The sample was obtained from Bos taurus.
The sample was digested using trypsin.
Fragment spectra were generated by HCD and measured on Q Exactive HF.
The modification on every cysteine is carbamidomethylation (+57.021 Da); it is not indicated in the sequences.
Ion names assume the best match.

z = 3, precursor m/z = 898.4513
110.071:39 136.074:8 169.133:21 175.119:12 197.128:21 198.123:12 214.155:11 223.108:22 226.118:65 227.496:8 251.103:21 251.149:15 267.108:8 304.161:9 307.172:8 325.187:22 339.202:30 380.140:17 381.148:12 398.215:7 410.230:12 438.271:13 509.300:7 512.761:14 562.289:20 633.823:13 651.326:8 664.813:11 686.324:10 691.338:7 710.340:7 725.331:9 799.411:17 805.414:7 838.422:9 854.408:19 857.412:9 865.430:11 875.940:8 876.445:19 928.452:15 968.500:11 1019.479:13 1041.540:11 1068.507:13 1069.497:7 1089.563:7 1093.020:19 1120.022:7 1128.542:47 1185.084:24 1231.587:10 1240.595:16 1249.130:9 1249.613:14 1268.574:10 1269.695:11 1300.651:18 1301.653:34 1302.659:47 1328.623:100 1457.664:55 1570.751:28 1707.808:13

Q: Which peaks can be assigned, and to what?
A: imm(H) (110.071); imm(Y) (136.074); a2 (169.133); y1 (175.119); b2 (197.128); internal PQ-CO (198.123); internal YS-CO (223.108); internal PQ (226.118); internal YS (251.103); internal HI (251.149); b3-H2O (307.172); b3 (325.187); internal PQI (339.202); b4 (438.271); b5 (509.300); b11++ (562.289); y10++ (664.813); y5 (725.331); y6 (838.422); y13++ (854.408); y22+++ (865.430); b17++ (928.452); y17++ (1019.479); y8 (1068.507); y18++ (1093.020); y19-NH3++ (1120.022); y19++ (1128.542); y20++ (1185.084); y9 (1231.587); y21-NH3++ (1240.595); y21++ (1249.130); y10 (1328.623); y11 (1457.664); y12 (1570.751); y13 (1707.808)

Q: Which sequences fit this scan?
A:
- VPQIAFGSSVHIEPYTELYHYSR (0.99)